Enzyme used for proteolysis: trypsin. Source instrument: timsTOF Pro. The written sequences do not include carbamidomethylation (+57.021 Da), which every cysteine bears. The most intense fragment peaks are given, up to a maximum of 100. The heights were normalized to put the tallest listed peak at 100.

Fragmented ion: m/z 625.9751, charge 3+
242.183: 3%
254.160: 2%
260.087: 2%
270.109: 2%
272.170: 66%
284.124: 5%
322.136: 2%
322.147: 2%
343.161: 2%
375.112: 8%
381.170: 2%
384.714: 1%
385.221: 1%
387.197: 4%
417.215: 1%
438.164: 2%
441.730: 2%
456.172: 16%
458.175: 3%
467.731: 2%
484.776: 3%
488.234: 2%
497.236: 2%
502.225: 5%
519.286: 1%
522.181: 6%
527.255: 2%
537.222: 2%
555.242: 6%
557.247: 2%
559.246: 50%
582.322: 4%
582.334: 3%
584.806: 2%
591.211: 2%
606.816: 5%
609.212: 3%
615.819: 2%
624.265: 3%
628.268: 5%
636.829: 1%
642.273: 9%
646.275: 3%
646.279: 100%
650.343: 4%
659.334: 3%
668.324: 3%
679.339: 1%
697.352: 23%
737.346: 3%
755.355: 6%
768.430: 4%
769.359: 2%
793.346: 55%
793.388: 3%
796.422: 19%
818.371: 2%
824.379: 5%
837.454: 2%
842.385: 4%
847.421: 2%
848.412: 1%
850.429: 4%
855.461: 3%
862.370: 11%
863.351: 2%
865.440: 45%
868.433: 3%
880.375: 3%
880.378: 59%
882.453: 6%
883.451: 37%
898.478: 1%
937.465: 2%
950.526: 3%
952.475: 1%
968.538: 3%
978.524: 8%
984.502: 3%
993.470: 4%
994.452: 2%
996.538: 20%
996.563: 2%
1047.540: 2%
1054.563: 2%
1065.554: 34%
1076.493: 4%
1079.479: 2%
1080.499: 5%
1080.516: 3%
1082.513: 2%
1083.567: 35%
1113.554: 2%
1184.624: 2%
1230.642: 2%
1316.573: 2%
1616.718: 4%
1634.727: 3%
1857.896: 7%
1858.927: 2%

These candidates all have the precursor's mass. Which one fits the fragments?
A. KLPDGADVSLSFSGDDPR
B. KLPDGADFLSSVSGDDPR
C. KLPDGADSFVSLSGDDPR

Best fit: A

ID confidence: 0.99
Fragment annotation: 646.279 (y6) | 272.170 (y2) | 880.378 (y8) | 793.346 (y7) | 559.246 (y5) | 865.440 (b9-H2O) | 883.451 (b9) | 1083.567 (b11) | 1065.554 (b11-H2O) | 697.352 (b7) | 996.538 (b10) | 796.422 (b8) | 456.172 (int(PDGAD)) | 862.370 (y8-H2O) | 978.524 (b10-H2O) | 375.112 (int(SGDD)) | 555.242 (int(PDGADV)) | 628.268 (y6-H2O) | 502.225 (y4) | 606.816 (b12-H2O++) | 1080.499 (y10) | 387.197 (y3) | 582.322 (b6) | 1616.718 (y16-H2O) | 842.385 (b17-H2O++) | 993.470 (y9) | 968.538 (a10) | 855.461 (a9) | 242.183 (b2) | 659.334 (b13++) | 1634.727 (y16) | 254.160 (y2-H2O) | 497.236 (y9++) | 615.819 (b12++) | 260.087 (int(SGD)) | 270.109 (int(PDG)) | 863.351 (y8-NH3) | 488.234 (y9-H2O++) | 1230.642 (b12) | 343.161 (int(GADV)) | 679.339 (b7-H2O)